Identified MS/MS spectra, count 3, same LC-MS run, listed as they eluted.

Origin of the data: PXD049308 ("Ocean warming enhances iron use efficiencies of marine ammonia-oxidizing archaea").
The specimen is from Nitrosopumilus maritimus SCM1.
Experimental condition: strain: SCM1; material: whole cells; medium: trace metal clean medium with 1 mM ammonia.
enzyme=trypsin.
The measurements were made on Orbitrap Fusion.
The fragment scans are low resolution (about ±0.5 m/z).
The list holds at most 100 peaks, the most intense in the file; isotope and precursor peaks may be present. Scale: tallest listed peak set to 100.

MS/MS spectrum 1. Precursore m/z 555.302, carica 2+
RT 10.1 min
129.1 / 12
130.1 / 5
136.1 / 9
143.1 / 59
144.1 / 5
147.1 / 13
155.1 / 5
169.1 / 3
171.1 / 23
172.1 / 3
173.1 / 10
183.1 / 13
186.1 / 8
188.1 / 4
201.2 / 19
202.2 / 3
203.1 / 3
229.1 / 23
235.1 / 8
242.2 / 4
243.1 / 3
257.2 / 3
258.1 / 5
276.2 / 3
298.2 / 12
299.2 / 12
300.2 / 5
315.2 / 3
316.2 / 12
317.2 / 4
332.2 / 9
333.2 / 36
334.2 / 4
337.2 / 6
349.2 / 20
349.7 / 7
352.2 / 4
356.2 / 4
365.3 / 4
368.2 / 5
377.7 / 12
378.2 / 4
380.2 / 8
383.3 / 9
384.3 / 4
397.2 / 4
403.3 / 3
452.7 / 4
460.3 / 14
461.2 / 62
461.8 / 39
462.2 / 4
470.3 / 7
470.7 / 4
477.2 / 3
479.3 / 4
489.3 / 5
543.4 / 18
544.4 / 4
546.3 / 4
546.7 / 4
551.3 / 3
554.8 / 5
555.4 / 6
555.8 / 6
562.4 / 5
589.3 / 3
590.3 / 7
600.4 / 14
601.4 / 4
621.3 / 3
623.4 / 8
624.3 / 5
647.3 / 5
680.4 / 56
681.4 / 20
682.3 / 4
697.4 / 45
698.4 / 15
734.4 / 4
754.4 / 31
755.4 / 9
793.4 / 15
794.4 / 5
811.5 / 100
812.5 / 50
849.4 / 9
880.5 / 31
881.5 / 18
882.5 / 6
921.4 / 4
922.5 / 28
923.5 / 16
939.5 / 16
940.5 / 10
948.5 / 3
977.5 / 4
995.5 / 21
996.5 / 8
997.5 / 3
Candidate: GIQGGPGPIGEK [very high]
Share of listed intensity explained: 55%
Ion assignments: y9+ at 811.5, a2+ at 143.1, y7-NH3+ at 680.4, y9+ isotope at 812.5, y7+ at 697.4, y3+ at 333.2, y8+ at 754.4, y10-NH3+ at 922.5, b2+ at 171.1, y7-NH3+ isotope at 681.4, y7++ at 349.2, y5+ at 543.4, y10+ at 939.5, y10-NH3+ isotope at 923.5, y9-H2O+ at 793.4, y7+ isotope at 698.4, y6+ at 600.4, y1+ at 147.1, y1-H2O+ at 129.1, y3-NH3+ at 316.2, y8++ at 377.7, b3+ at 299.2, y10+ isotope at 940.5, y8+ isotope at 755.4, y2-H2O+ at 258.1, b8-NH3+ at 647.3, y5+ isotope at 544.4, b4+ at 356.2, y10-H2O+ at 921.4, y6+ isotope at 601.4, y2+ at 276.2, y3-H2O+ at 315.2

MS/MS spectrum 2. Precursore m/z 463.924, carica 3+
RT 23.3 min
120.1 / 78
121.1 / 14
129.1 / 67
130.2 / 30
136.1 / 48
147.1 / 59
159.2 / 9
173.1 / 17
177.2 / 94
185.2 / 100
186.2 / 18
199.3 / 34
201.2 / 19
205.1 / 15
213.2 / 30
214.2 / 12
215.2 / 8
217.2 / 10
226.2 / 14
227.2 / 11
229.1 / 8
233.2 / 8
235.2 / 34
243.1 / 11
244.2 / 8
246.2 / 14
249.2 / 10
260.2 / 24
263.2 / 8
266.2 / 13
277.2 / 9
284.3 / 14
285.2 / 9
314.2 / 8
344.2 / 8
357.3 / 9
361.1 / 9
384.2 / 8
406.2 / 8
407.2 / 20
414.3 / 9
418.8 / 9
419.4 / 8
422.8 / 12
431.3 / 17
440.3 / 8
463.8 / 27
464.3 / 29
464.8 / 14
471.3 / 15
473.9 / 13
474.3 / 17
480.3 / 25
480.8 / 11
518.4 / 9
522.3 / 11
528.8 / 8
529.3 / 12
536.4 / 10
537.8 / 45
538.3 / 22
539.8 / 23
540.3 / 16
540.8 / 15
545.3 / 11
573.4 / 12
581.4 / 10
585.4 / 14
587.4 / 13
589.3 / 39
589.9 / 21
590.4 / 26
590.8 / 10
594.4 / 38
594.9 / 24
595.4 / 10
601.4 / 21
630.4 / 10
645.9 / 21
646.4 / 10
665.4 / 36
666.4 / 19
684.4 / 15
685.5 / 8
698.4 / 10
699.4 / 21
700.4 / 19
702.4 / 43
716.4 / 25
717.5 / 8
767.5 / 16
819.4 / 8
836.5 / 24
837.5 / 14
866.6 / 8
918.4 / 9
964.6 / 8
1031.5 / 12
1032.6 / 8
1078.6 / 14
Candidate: VLVNQHYEFLK [very high]
Share of listed intensity explained: 33%
Ion assignments: a2+ at 185.2, imm. F at 120.1, y1-H2O+ at 129.1, y1+ at 147.1, imm. Y at 136.1, y9++ at 589.3, b2+ at 213.2, y6+ at 836.5, y2+ at 260.2, y8++ at 539.8, y5+ at 699.4, y10++ at 645.9, y3+ at 407.2, y6+ isotope at 837.5, a3+ at 284.3, y8+ at 1078.6, y4+ at 536.4, y4-H2O+ at 518.4, y6++ or b7-H2O++ at 418.8, y7+ at 964.6

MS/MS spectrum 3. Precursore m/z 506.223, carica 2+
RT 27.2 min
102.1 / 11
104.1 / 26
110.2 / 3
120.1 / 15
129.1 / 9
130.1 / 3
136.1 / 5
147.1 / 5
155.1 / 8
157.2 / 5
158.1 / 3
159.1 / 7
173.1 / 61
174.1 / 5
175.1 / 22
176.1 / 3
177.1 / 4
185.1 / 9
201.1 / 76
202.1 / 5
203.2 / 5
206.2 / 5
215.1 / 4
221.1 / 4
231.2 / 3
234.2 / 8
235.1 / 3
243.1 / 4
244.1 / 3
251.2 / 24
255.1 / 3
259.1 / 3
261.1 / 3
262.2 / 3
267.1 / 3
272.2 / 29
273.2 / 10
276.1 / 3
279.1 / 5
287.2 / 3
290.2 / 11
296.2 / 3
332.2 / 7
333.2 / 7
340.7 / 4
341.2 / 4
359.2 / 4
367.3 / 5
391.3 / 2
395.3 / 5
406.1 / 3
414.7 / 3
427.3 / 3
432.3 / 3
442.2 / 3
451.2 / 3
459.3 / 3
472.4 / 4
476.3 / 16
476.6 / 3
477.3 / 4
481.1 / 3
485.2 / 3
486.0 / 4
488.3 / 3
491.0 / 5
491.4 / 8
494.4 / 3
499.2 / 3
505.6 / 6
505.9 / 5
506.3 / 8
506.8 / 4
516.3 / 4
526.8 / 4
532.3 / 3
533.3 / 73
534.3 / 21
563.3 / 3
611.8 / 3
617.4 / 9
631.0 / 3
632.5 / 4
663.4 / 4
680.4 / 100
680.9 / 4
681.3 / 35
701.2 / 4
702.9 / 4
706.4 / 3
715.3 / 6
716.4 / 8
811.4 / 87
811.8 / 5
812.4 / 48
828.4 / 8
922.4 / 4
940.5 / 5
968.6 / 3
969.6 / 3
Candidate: AEMFGWDR [very high]
Share of listed intensity explained: 56%
Ion assignments: y5+ at 680.4, y6+ at 811.4, b2+ at 201.1, y4+ at 533.3, a2+ at 173.1, y2-H2O+ at 272.2, imm. M at 104.1, y1+ at 175.1, y4+ isotope at 534.3, y3+ at 476.3, imm. F at 120.1, y2+ at 290.2, b3+ at 332.2, imm. W at 159.1, y7+ at 940.5, y1-H2O+ at 157.2, y7-H2O+ at 922.4, y4-NH3+ at 516.3